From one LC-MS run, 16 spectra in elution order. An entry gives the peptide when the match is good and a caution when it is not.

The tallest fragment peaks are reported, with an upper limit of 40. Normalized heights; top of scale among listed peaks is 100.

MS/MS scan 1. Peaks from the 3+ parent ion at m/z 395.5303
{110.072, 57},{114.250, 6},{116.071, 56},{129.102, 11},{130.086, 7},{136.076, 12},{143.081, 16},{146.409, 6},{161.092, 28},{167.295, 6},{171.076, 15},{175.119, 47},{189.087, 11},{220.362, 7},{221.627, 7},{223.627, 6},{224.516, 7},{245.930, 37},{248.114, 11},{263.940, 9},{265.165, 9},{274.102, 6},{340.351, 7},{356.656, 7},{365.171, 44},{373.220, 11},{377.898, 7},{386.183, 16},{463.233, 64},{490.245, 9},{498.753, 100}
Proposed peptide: STASGHDRPTR
Conf.: firm, 99%
Not ruled out: none found
Precursor neutral mass: 1183.569 Da
Peak labels:
110.072	immonium H
161.092	a2
171.076	b2-H2O
175.119	y1
189.087	b2
265.165	y4++
373.220	y3
463.233	y8++
498.753	y9++

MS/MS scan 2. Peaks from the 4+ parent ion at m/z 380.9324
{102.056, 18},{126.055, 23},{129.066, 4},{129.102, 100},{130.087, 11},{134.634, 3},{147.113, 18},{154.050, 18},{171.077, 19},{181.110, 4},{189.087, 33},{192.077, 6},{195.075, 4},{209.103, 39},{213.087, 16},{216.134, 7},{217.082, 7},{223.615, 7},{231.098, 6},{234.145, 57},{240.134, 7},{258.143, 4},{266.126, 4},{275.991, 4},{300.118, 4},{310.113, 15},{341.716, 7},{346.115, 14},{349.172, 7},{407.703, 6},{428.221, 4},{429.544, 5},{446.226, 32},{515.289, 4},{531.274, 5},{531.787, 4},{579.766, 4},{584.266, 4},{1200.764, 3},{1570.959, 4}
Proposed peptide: SEENTKEEKPDSK
Conf.: firm, 99%
Not ruled out: none found
Precursor neutral mass: 1519.700 Da
Peak labels:
102.056	immonium E
129.102	y1-H2O
130.087	y1-NH3
147.113	y1
189.087	a2
216.134	y2-H2O
217.082	b2
223.615	y4++
234.145	y2
300.118	int(PDS)
349.172	y3
407.703	y7-H2O++
446.226	y4
531.274	y9++

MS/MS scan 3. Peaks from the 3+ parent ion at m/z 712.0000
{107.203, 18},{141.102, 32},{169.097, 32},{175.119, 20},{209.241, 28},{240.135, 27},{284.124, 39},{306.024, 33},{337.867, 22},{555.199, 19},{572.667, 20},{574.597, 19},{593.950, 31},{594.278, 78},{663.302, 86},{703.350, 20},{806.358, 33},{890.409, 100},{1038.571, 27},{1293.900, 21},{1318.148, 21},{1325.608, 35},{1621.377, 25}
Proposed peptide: DAPAPAASQPSGC[Carbamidomethyl]GKHNSPER
Conf.: good, 90%
Not ruled out: none found
Precursor neutral mass: 2132.978 Da
Peak labels:
141.102	int(AP-CO)
169.097	int(AP)
175.119	y1
240.135	int(APA)
284.124	b3
594.278	b7
663.302	y12++
806.358	y15++
890.409	y17++
1325.608	y12

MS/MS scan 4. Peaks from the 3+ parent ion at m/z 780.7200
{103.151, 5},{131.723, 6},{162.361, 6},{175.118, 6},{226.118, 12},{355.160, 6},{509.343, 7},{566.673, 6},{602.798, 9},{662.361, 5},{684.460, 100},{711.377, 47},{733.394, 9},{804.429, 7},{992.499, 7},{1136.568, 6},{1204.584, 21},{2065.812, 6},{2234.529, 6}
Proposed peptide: SRVAPAEPQEAPDSTAAGGSASKR
Conf.: good, 90%
Not ruled out: none found
Precursor neutral mass: 2339.138 Da
Peak labels:
175.118	y1
226.118	int(PQ)
355.160	int(EPQ)
602.798	y13++
662.361	y7
711.377	b7
733.394	y8
804.429	y9
992.499	y11
1136.568	b11
1204.584	y13

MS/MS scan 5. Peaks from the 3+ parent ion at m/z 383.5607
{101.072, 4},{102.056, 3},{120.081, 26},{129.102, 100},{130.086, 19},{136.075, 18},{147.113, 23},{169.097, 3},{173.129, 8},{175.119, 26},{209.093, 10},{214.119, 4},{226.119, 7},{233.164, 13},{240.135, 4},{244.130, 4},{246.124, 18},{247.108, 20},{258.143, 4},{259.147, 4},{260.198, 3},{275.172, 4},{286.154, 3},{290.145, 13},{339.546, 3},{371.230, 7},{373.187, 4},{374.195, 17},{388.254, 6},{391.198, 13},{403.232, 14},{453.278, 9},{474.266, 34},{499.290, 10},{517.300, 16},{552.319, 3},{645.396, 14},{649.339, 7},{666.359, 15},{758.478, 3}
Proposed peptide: DKFLKEQIK
Conf.: firm, 99%
Not ruled out: none found
Precursor neutral mass: 1147.660 Da
Peak labels:
101.072	immonium Q
102.056	immonium E
120.081	immonium F
129.102	y1-H2O
130.086	y1-NH3
147.113	y1
226.119	b2-H2O
244.130	b2
260.198	y2
371.230	y3-NH3
373.187	b3-H2O
388.254	y3
391.198	b3
453.278	y7++
499.290	y4-H2O
517.300	y4
645.396	y5
758.478	y6

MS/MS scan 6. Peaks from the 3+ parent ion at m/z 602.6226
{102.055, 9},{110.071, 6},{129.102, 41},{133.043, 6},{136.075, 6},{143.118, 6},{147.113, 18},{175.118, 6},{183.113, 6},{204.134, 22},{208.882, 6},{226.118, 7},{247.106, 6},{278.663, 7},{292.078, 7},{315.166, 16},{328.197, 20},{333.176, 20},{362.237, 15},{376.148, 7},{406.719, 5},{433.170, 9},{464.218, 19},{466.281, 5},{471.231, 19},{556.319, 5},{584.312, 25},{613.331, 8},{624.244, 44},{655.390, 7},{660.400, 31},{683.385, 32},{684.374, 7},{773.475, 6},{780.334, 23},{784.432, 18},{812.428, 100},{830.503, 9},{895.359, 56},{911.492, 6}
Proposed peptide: unidentified
Precursor neutral mass: 1804.846 Da

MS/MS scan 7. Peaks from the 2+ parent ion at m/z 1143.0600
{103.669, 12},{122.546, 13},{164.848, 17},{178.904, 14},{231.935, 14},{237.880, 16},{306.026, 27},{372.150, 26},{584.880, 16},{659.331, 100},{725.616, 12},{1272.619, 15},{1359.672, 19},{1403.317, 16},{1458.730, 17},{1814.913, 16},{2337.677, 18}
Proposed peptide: DGQAVLENVSEGGKELPGC[Carbamidomethyl]LGR
Conf.: good, 90%
Not ruled out: none found
Precursor neutral mass: 2284.105 Da
Peak labels:
372.150	b4
659.331	y6
1272.619	y12
1359.672	y13
1458.730	y14
1814.913	y17

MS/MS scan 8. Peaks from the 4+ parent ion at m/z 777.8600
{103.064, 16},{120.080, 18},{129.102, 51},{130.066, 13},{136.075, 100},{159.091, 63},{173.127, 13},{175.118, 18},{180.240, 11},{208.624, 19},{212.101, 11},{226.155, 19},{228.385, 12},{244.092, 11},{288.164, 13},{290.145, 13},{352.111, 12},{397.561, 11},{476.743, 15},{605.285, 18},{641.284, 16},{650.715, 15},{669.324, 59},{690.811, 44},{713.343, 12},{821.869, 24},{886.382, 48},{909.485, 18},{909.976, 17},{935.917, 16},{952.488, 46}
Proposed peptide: KTQPYDVYDQVEFDVPVGSRGDC[Carbamidomethyl]YDR
Conf.: good, 90%
Not ruled out: none found
Precursor neutral mass: 3107.411 Da
Peak labels:
120.080	immonium F
136.075	immonium Y
175.118	y1
244.092	int(DQ)
290.145	y2
641.284	y11++
669.324	b11++
690.811	y12++
821.869	y14++
886.382	y15++
935.917	y16++

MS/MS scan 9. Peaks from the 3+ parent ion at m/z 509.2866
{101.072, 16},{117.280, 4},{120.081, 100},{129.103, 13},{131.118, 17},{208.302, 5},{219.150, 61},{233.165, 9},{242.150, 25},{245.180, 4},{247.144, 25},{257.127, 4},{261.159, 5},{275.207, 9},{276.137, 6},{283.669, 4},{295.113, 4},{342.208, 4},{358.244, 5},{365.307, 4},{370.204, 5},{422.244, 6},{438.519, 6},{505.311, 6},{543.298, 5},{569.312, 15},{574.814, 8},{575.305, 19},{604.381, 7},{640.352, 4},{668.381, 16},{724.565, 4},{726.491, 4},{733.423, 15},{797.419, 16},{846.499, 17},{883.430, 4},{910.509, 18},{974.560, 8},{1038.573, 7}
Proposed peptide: VFLQQLEVFM[Oxidation]KK
Conf.: firm, 99%
Not ruled out: none found
Precursor neutral mass: 1524.838 Da
Peak labels:
101.072	immonium Q
120.081	immonium F
129.103	y1-H2O
219.150	a2
233.165	int(FL-CO)
242.150	int(LQ)
247.144	b2
257.127	int(QQ)
261.159	int(FL)
275.207	y2
276.137	int(M[Oxidation]K)
295.113	int(FM[Oxidation])
358.244	y3-CH4SO
422.244	y3
505.311	y4-CH4SO
569.312	y4
574.814	y9-H2O++
575.305	y9-NH3++
604.381	y5-CH4SO
640.352	y10++
668.381	y5
733.423	y6-CH4SO
797.419	y6
910.509	y7
1038.573	y8

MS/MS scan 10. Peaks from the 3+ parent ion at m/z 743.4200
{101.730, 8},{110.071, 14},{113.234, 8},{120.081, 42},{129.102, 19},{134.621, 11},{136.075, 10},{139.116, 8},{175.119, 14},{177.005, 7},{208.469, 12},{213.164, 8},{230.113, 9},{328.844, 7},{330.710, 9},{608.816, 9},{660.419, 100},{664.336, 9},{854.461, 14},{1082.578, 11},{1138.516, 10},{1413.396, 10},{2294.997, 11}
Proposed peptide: RLIINEDLDSGTQIPFIKR
Conf.: good, 90%
Not ruled out: none found
Precursor neutral mass: 2227.238 Da
Peak labels:
120.081	immonium F
175.119	y1
230.113	int(TQ)
330.710	y5++
660.419	y5
664.336	b12++
854.461	b7
1082.578	b9

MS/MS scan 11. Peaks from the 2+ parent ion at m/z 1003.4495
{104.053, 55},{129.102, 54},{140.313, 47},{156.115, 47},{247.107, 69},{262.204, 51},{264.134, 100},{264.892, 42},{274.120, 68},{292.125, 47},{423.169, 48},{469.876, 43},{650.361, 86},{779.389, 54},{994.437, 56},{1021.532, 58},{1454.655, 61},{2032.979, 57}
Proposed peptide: QYMEGFNDELEAFKER
Conf.: good, 90%
Not ruled out: none found
Precursor neutral mass: 2004.884 Da
Peak labels:
104.053	immonium M
264.134	a2
274.120	b2-H2O
292.125	b2
423.169	b3
650.361	y5
994.437	precursor-H2O++
1021.532	y8

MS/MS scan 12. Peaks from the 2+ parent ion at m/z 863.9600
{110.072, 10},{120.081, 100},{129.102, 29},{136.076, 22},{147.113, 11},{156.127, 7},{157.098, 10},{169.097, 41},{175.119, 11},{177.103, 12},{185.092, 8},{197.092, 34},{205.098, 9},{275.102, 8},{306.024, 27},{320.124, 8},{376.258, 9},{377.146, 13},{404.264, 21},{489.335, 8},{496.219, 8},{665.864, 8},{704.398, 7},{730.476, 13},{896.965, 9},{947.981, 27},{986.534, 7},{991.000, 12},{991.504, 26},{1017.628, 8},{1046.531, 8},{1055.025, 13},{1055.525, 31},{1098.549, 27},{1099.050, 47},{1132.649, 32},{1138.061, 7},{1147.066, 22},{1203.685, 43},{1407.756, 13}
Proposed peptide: DGFGFADSTVLQLTKK
Conf.: good, 90%
Not ruled out: none found
Precursor neutral mass: 1725.905 Da
Peak labels:
120.081	immonium F
129.102	y1-H2O
147.113	y1
320.124	b3
376.258	y3
377.146	b4
489.335	y4
704.398	y13++
730.476	y6
1017.628	y9
1132.649	y10
1203.685	y11
1407.756	y13

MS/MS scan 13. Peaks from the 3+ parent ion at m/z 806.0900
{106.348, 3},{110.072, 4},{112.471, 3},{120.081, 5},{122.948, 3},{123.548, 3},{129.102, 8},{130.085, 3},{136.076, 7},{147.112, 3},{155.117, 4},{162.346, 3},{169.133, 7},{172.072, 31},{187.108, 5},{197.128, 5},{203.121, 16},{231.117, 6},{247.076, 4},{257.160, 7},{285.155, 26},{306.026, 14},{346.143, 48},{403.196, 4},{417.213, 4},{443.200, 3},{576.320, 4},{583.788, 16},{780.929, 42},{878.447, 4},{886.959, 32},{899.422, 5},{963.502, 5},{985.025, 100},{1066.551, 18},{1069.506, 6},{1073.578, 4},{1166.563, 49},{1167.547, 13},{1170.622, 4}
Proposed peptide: GNIYPVPDSRFPFLGVHFTPR
Conf.: good, 90%
Not ruled out: none found
Precursor neutral mass: 2415.248 Da
Peak labels:
110.072	immonium H
120.081	immonium F
136.076	immonium Y
169.133	int(PV-CO)
172.072	b2
197.128	int(PV)
257.160	a3
285.155	b3
780.929	y13++
878.447	y15-NH3++
886.959	y15++
985.025	y17++
1066.551	y18++
1073.578	y9
1170.622	y10

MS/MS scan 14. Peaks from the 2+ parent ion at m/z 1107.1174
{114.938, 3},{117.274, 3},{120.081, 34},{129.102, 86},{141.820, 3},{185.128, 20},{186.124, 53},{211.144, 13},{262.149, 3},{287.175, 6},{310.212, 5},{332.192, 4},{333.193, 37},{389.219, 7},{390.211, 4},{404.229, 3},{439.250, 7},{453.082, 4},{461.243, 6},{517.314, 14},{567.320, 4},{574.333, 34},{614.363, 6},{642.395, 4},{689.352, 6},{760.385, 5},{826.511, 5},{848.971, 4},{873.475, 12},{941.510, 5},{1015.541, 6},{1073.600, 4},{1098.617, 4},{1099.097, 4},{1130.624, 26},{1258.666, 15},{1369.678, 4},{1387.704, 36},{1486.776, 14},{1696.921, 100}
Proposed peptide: LAFGKPLVEQGTVLADIAQSR
Conf.: firm, 99%
Not ruled out: none found
Precursor neutral mass: 2212.220 Da
Peak labels:
120.081	immonium F
185.128	b2
186.124	int(GK)
211.144	int(PL)
262.149	y2
310.212	int(PLV)
332.192	b3
333.193	int(FGK)
389.219	b4
390.211	y3
404.229	int(AFGK)
439.250	int(PLVE)
461.243	y4
517.314	b5
574.333	y5
614.363	b6
689.352	y6
760.385	y7
826.511	b8
848.971	y16++
873.475	y8
941.510	y18++
1073.600	y10
1098.617	precursor-NH3++
1130.624	y11
1258.666	y12
1387.704	y13
1486.776	y14
1696.921	y16

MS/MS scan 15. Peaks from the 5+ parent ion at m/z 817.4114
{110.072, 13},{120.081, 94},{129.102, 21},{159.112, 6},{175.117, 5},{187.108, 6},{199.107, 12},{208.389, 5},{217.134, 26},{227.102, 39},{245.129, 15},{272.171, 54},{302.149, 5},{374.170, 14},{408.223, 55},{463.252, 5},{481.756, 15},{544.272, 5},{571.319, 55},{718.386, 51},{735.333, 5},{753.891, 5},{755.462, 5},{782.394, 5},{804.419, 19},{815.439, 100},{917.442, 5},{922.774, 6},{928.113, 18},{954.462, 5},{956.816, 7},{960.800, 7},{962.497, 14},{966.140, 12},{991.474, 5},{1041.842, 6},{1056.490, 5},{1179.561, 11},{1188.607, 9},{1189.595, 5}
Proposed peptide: LKAHLM[Oxidation]SQPLAYHTPDC[Carbamidomethyl]NKQGFIDLPEFPFGLEPR
Conf.: good, 90%
Not ruled out: none found
Precursor neutral mass: 4082.021 Da
Peak labels:
110.072	immonium H
120.081	immonium F
175.117	y1
199.107	int(TP)
217.134	b4-NH3++
227.102	int(PE)
245.129	int(FP)
272.171	y2
302.149	int(PFG)
374.170	int(PEF)
408.223	y7++
463.252	b8++
481.756	y8++
544.272	int(PFGLE)
571.319	y5
718.386	y6
753.891	b13++
804.419	b14++
815.439	y7
928.113	b24+++
962.497	y8
1188.607	y10

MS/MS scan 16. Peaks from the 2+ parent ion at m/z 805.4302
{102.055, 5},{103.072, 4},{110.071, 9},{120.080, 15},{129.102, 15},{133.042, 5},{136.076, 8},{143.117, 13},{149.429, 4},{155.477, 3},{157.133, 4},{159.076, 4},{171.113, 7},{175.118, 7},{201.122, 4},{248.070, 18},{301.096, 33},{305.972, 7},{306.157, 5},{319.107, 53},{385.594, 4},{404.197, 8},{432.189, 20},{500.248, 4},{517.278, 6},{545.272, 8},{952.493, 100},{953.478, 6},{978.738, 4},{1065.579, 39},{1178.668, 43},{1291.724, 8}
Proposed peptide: C[Carbamidomethyl]SAILLPTTAYMLR
Conf.: good, 90%
Not ruled out: none found
Precursor neutral mass: 1608.846 Da
Peak labels:
133.042	a1
136.076	immonium Y
159.076	int(SA)
175.118	y1
248.070	b2
301.096	b3-H2O
319.107	b3
404.197	a4
432.189	b4
517.278	a5
545.272	b5
952.493	y8
1065.579	y9
1178.668	y10
1291.724	y11

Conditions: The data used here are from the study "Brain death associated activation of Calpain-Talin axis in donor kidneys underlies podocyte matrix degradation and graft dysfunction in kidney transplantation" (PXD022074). Derived from Homo sapiens. The sample: run type: fraction series; material: kidney cortex biopsy, pooled; fraction: gel slice 14. Proteins were digested with trypsin. Acquired on Q Exactive HF.